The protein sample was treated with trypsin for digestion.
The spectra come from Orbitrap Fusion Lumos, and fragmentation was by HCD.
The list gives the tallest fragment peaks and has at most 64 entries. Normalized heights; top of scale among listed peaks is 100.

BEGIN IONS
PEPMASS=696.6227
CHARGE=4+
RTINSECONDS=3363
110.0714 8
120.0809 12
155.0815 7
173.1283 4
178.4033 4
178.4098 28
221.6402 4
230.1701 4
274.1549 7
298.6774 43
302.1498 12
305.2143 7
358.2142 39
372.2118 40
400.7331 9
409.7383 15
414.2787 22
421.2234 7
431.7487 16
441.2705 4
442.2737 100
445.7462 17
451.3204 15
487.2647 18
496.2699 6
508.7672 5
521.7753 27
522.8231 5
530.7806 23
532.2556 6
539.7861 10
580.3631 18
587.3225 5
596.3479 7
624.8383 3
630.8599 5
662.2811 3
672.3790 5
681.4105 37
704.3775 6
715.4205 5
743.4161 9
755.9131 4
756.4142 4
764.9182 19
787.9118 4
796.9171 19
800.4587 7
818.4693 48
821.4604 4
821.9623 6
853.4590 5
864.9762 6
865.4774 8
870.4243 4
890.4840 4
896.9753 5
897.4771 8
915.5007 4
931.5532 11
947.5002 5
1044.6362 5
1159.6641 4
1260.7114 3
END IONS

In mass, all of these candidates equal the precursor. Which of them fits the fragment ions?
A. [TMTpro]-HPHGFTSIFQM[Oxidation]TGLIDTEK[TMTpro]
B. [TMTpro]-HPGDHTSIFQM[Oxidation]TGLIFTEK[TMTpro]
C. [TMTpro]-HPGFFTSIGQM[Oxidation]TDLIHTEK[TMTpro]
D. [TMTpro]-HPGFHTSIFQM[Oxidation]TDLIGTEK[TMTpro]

C, namely [TMTpro]-HPGFFTSIGQM[Oxidation]TDLIHTEK[TMTpro].

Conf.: confident, 99%
Peak annotations: b1 442.27, y4 818.47, b3^2+ 298.68, b4^2+ 372.21, y3 681.41, b7-18^2+ 530.78, a1 414.28, y11^2+ 796.92, y11-64^2+ 764.92, y2 580.36, b6-18^2+ 487.26, b5^2+ 445.75, y4^2+ 409.74, y1 451.32, internal PGF 302.15, F immonium 120.08, y5 931.55, b7^2+ 539.79, b4 743.42, y4-18^2+ 400.73, H immonium 110.07, y13-64^2+ 13C 865.48, y13^2+ 13C 897.48, b3 596.35, internal PG 155.08, y4-18 800.46, cleaved tag 305.21, y9^2+ 704.38, b6^2+ 496.27, y13-64^2+ 864.98, y12-64^2+ 13C 821.96, b8-18^2+ 587.32, y6 1044.64, y14^2+ 947.50, y13^2+ 896.98, y12^2+ 853.46, a4 715.42, y8^2+ 630.86, y6^2+ 522.82, y9-64^2+ 672.38, y12-64^2+ 821.46, y11-18^2+ 787.91, b5 890.48, y14-64^2+ 915.50, b13^2+ 870.42, b1^2+ 221.64, y7 1159.66, y8 1260.71, b9^2+ 624.84